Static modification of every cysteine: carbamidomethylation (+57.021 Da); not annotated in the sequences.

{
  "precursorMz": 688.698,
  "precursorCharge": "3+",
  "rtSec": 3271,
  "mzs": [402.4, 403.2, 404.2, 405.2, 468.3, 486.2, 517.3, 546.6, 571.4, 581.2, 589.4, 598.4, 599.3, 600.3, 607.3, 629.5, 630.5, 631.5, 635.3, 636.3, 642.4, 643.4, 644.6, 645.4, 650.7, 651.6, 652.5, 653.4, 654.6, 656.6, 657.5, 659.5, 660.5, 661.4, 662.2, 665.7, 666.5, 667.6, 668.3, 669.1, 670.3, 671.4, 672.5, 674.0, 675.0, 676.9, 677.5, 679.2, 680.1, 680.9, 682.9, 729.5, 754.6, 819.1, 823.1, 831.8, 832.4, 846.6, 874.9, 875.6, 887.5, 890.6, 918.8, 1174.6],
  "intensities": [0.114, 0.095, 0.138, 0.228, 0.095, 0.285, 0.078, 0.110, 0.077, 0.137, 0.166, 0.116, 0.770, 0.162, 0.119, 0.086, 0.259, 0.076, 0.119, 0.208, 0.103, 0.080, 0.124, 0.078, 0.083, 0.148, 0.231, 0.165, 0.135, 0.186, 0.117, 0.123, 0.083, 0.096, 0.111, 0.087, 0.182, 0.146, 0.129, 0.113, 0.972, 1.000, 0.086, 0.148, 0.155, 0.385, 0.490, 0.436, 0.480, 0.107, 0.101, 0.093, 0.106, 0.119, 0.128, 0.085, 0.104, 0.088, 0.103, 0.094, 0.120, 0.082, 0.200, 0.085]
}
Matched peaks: 402.4 y3; 517.3 y4; 589.4 b11^2; 630.5 y5; 631.5 y5 M+1; 656.6 y12^2 or b6; 668.3 b13^2; 682.9 prec-H2O^3; 729.5 y6; 754.6 y14^2; 887.5 y8; 890.6 b8; 918.8 y17^2; 1174.6 y11
Putative IDs: {"NNSLKVPHGTEGTVIDVQR": "90%"}
Modified residues: none
Formula: C87H146N28O30
Matched intensity: 15%
Backbone bonds with an ion: 8 of 18
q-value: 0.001
From protein: DNA-directed RNA polymerase subunit beta (rpoB, Q59191)
Location: 864-882
Measured neutral mass: 2063.072 Da
Order not shown by the fragments: S3-K5, V6-H8, G9-E11, G12-T13, V17-R19

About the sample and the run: The sample was taken from Borreliella burgdorferi. Cell lysate separated on 10-40% glycerol gradient into 20 fractions; filter-aided SDS/urea digestion with trypsin, C18 desalting; nanoAcquity BEH C18 nanoLC, LTQ Orbitrap Velos, top-10 data-dependent CID, label-free. Protease for the digest: trypsin. Recorded with CID fragmentation (instrument: LTQ Orbitrap Velos). MS2 resolution: low (0.5 m/z tolerance).